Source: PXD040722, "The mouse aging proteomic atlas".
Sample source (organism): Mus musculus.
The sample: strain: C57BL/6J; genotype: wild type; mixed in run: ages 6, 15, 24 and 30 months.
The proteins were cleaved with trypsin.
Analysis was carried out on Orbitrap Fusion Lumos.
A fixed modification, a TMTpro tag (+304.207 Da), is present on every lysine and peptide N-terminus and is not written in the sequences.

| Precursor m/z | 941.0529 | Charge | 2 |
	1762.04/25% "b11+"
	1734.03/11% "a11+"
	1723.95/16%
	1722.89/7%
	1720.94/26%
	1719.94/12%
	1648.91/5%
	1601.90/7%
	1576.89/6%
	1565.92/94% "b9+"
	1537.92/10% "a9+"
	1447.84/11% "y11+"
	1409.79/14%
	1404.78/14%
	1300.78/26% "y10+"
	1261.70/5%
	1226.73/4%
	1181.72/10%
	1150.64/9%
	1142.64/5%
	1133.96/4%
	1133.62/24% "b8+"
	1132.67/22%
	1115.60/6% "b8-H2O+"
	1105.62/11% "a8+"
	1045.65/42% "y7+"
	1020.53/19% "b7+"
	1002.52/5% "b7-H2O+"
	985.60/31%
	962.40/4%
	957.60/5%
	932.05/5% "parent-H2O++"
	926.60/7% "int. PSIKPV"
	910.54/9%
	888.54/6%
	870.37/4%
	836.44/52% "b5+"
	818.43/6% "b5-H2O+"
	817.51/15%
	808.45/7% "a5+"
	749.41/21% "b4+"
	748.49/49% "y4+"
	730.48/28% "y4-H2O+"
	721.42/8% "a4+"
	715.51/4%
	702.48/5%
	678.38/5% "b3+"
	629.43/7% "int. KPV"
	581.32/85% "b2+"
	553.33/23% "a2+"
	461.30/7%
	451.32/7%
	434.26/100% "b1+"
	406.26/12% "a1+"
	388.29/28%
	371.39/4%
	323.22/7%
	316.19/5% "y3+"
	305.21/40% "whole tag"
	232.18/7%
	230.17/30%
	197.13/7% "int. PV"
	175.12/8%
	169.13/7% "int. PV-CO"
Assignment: EFPASPSIKPVT 99%
Mods: only the fixed ones; Elemental formula: C75[13C]14H143N15[15N]4O24; Calculated mass: 1880.0904 Da; Explained intensity: 69%; Cleavages seen: 9 of 11; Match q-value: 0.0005; Protein: Nascent polypeptide-associated complex subunit alpha, muscle-specific form (Naca, P70670); Measured neutral mass: 1880.091 Da